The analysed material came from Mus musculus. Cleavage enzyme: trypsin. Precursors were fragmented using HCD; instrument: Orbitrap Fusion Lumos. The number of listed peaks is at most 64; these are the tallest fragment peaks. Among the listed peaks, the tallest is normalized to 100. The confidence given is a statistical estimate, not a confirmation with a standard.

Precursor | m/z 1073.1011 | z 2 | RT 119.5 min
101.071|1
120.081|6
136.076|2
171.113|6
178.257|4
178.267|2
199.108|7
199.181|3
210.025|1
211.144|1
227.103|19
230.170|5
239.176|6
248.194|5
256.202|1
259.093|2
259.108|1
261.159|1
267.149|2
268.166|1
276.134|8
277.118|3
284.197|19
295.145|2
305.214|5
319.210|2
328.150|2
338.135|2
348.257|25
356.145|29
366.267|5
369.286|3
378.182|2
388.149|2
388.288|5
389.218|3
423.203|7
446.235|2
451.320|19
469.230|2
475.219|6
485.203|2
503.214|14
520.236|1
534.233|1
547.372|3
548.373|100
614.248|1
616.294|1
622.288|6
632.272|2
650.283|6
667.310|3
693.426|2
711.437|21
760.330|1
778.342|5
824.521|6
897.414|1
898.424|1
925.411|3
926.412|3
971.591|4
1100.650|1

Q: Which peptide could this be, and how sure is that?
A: LGLIPEEFFQFLYPK(tmtpro) (0.99)

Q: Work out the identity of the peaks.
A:
* 451.32 = y1 +K(tmtpro)
* 548.37 = y2 +P
* 711.44 = y3 +Y
* 824.52 = y4 +L
* 971.59 = y5 +F
* 171.11 = b2 +LG
* 284.20 = b3 +L
* 693.43 = y3-H2O
* 256.20 = a3
* 199.11 = internal-PE-CO
* 211.14 = internal-IP
* 227.10 = internal-PE
* 259.09 = internal-EE
* 259.11 = internal-EF-H2O
* 261.16 = internal-FL
* 267.15 = internal-FF-CO
* 276.13 = internal-FQ
* 277.12 = internal-EF
* 295.15 = internal-FF
* 338.14 = internal-PEE-H2O
* 356.15 = internal-PEE
* 389.22 = internal-QFL
* 423.20 = internal-FFQ
* 469.23 = internal-IPEE
* 503.21 = internal-PEEF
* 650.28 = internal-PEEFF
* 778.34 = internal-PEEFFQ
* 101.07 = imm Q
* 120.08 = imm F
* 136.08 = imm Y
* 305.21 = intact tag

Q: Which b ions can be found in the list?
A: b2 and b3.

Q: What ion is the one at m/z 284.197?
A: The annotation at m/z 284.197 is b3, which stands for the first 3 residues (LGL), charge 1+.

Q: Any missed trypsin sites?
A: No missed cleavages.